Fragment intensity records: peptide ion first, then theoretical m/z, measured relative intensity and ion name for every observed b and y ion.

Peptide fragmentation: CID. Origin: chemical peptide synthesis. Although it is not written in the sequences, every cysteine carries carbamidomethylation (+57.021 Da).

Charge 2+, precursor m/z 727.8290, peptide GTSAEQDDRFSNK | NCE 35
261.16	6	y2+
348.19	8	y3+
446.19	18	b5+
495.26	30	y4+
505.24	7	y8++
554.24	6	b10++
569.76	38	y9++
574.25	3	b6+
605.28	40	y10++
648.79	81	y11++
651.36	85	y5+
654.78	18	b12++
689.27	86	b7+
699.32	19	y12++
766.38	100	y6+
804.30	36	b8+
881.41	19	y7+
960.40	22	b9+
1009.47	70	y8+
1107.47	49	b10+
1138.51	21	y9+
1194.50	19	b11+
1209.55	8	y10+
1308.55	42	b12+

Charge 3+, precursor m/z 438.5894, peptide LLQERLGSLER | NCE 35
175.12	1	y1+
252.64	3	y4++
281.15	7	y5++
304.16	12	y2+
320.69	19	b5++
337.70	10	y6++
377.23	100	b6++
405.75	23	b7++
417.25	14	y3+
449.26	7	b8++
480.27	2	y8++
504.28	16	y4+
505.80	8	b9++
544.30	11	y9++
561.30	92	y5+
570.32	4	b10++
600.84	2	y10++
640.38	57	b5+
674.38	5	y6+
753.46	5	b6+
810.48	3	b7+

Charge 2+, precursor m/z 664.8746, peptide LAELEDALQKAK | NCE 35
314.17	21	b3+
427.26	21	b4+
451.75	6	y8++
474.30	1	y4+
508.29	43	y9++
556.30	19	b5+
591.82	1	b11++
902.49	100	y8+
1015.58	42	y9+
1111.60	3	b10+
1182.64	21	b11+

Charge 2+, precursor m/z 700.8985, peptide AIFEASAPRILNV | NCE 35
232.13	9	y2+
332.20	3	b3+
345.21	4	y3+
458.30	5	y4+
461.24	8	b4+
470.78	3	y9++
472.25	3	b9++
528.80	4	b10++
532.28	19	b5+
535.30	3	y10++
585.34	9	b11++
608.84	25	y11++
614.40	3	y5+
619.31	14	b6+
642.36	33	b12++
665.38	3	y12++
690.35	35	b7+
711.45	100	y6+
782.49	25	y7+
869.52	39	y8+
940.56	18	y9+
943.50	5	b9+
1056.58	18	b10+
1069.60	4	y10+
1169.67	37	b11+
1216.67	2	y11+

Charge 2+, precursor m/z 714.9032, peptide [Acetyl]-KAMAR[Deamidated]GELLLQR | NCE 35
242.15	2	b2+
303.18	7	y2+
373.19	8	b3+
416.26	12	y3+
444.23	8	b4+
507.28	1	b9++
529.35	15	y4+
594.33	4	y10++
601.31	4	b5+
629.85	2	y11++
642.43	20	y5+
771.47	7	y6+
787.38	4	b7+
828.49	100	y7+
900.46	6	b8+
985.58	12	y8+
1013.54	4	b9+
1056.62	9	y9+
1126.63	4	b10+
1187.66	10	y10+
1254.69	5	b11+
1258.69	3	y11+

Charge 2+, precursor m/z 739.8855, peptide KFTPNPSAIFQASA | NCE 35
248.12	7	y3+
276.17	13	b2+
376.18	12	y4+
377.22	22	b3+
523.25	46	y5+
552.30	2	b10++
588.31	39	b5+
616.33	25	b11++
636.34	32	y6+
651.85	100	b12++
685.37	2	b6+
695.36	46	b13++
707.37	12	y7+
772.40	10	b7+
794.40	6	y8+
843.44	45	b8+
891.46	38	y9+
956.52	66	b9+
1005.50	2	y10+
1102.55	30	y11+
1103.59	38	b10+
1203.60	14	y12+
1231.65	23	b11+
1302.68	5	b12+

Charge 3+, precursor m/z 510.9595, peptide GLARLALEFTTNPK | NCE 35
171.11	4	b2+
244.17	11	y2+
256.17	2	b5++
280.66	5	y5++
291.69	14	b6++
348.23	37	b7++
354.19	70	y6++
358.21	18	y3+
398.25	31	b4+
412.75	83	b8++
418.71	10	y7++
459.26	75	y4+
475.25	18	y8++
486.29	100	b9++
511.34	2	b5+
536.81	63	b10++
560.30	78	y5+
567.31	1	y10++
582.37	35	b6+
587.33	10	b11++
644.36	16	b12++
645.36	5	y11++
680.88	28	y12++
692.88	6	b13++
695.46	39	b7+
707.37	73	y6+
737.42	1	y13++
824.50	45	b8+
836.41	16	y7+
949.50	4	y8+
971.57	3	b9+

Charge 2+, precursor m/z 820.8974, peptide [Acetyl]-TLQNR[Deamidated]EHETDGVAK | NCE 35
257.15	2	b2+
317.22	2	y3+
374.24	71	y4+
385.21	7	b3+
489.27	11	y5+
499.25	10	b4+
526.24	1	b8++
576.77	2	b9++
590.31	25	y6+
628.80	14	y11++
634.28	2	b10++
656.34	3	b5+
662.79	13	b11++
692.83	13	y12++
712.33	6	b12++
719.36	27	y7+
747.84	4	b13++
749.37	20	y13++
785.38	17	b6+
856.42	51	y8+
922.44	11	b7+
985.46	100	y9+
1051.48	14	b8+
1142.54	7	y10+
1152.53	6	b9+
1256.59	14	y11+
1267.55	53	b10+
1324.58	6	b11+
1384.65	1	y12+
1423.64	28	b12+
1494.68	17	b13+

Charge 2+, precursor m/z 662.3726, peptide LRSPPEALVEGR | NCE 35
232.14	38	y2+
270.19	24	b2+
322.69	2	y6++
340.69	4	b6++
357.22	21	b3+
361.18	5	y3+
376.21	3	b7++
432.75	5	b8++
435.74	8	y8++
454.28	1	b4+
460.25	7	y4+
482.28	2	b9++
484.26	31	y9++
527.78	3	y10++
546.81	2	b10++
551.33	2	b5+
573.34	8	y5+
575.32	1	b11++
605.83	7	y11++
644.37	69	y6+
680.37	32	b6+
751.41	12	b7+
773.42	8	y7+
864.49	22	b8+
870.47	28	y8+
963.56	23	b9+
967.52	100	y9+
1054.55	85	y10+
1092.60	80	b10+
1149.63	12	b11+

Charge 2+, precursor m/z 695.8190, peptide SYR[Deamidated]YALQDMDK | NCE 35
251.10	12	b2+
262.14	6	y2+
375.18	2	y6++
393.18	6	y3+
408.19	21	b3+
492.23	1	y8++
508.21	32	y4+
571.25	70	b4+
636.27	31	y5+
642.29	10	b5+
652.30	3	y10++
749.35	34	y6+
755.37	11	b6+
820.39	53	y7+
883.43	10	b7+
983.45	100	y8+
998.46	3	b8+
1129.50	6	b9+
1140.54	12	y9+
1244.53	6	b10+

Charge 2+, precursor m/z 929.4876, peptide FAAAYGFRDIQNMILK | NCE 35
290.15	6	b3+
373.28	13	y3+
500.24	3	b9++
504.32	13	y4+
524.25	15	b5+
556.78	2	b10++
581.27	6	b6+
618.36	28	y5+
620.81	14	b11++
639.36	23	y10++
667.87	5	y11++
677.83	99	b12++
728.34	3	b7+
743.35	90	b13++
746.42	11	y6+
749.40	6	y12++
799.89	29	b14++
820.43	15	y14++
855.95	14	y15++
859.51	39	y7+
884.44	23	b8+
974.53	21	y8+
999.47	60	b9+
1112.55	28	b10+
1130.64	9	y9+
1240.61	57	b11+
1277.70	5	y10+
1334.72	22	y11+
1354.65	23	b12+
1485.69	41	b13+
1497.79	10	y12+
1568.83	3	y13+
1598.78	100	b14+
1711.86	44	b15+

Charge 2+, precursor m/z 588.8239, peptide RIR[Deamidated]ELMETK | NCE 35
248.16	49	y2+
375.69	1	y6++
377.20	5	y3+
400.73	1	b6++
427.28	2	b3+
465.25	2	b7++
508.24	8	y4+
510.77	49	y8++
515.77	7	b8++
556.32	19	b4+
621.33	7	y5+
669.40	6	b5+
750.37	2	y6+
800.44	16	b6+
907.46	1	y7+
929.49	100	b7+
1020.54	2	y8+
1030.54	24	b8+

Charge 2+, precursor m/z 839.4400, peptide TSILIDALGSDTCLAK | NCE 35
302.17	1	b3+
331.23	2	y3+
415.26	4	b4+
482.74	1	y9++
491.26	5	y4+
528.34	6	b5+
592.31	10	y5+
643.37	5	b6+
688.86	2	y13++
707.34	12	y6+
714.40	15	b7+
745.40	1	y14++
788.92	1	y15++
794.37	34	y7+
827.49	31	b8+
851.39	100	y8+
884.51	12	b9+
964.48	25	y9+
971.54	6	b10+
1035.51	14	y10+
1086.57	4	b11+
1150.54	39	y11+
1187.62	4	b12+
1263.62	11	y12+
1347.65	3	b13+
1460.73	5	b14+
1531.77	8	b15+

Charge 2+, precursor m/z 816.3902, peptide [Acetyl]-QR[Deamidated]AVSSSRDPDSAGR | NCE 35
390.21	24	y4+
498.27	2	b4+
602.29	100	y6+
700.82	3	b13++
717.32	18	y7+
759.36	1	b7+
873.42	6	y8+
915.46	2	b8+
1030.49	76	b9+
1242.57	19	b11+